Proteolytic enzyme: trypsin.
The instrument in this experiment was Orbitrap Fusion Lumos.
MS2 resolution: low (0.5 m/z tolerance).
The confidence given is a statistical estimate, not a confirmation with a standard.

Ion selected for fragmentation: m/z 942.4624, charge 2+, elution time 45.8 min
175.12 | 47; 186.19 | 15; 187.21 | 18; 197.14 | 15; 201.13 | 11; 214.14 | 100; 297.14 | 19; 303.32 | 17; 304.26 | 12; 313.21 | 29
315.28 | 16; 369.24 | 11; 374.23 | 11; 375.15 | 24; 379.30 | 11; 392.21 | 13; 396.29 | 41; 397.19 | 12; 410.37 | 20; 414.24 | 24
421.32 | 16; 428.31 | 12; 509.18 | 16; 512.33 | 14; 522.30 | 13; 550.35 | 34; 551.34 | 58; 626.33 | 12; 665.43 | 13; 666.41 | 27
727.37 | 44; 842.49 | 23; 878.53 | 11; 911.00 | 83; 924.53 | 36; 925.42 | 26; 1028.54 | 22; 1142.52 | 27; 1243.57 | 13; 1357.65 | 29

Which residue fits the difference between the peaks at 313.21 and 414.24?
The gap is 101.03, which matches threonine (T), residue mass 101.05.

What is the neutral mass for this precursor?
First m/z − 1.00728, then × 2: 1882.910 Da.

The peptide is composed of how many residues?
It has 17 residues.

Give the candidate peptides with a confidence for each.
VNVTINTNSVDTNHAER
Certainty: 0.99

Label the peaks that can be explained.
y1 (175.12) | a2 (186.19) | b2-NH3 (197.14) | b2 (214.14) | b3 (313.21) | y3 (375.15) | b4-H2O (396.29) | b4 (414.24) | y4 (512.33) | y5 (626.33) | y6 (727.37) | y7 (842.49) | y9 (1028.54) | y10 (1142.52) | y11 (1243.57) | y12 (1357.65)

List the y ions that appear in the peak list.
y1, y3, y4, y5, y6, y7, y9, y10, y11 and y12.

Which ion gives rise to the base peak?
Assignment for m/z 214.14: b2, i.e. the first 2 residues (VN), charge 1+.

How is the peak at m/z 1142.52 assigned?
Ion: y10. m/z: 1142.52. Corresponds to the last 10 residues (NSVDTNHAER), charge 1+.

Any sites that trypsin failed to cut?
Missed cleavages: none.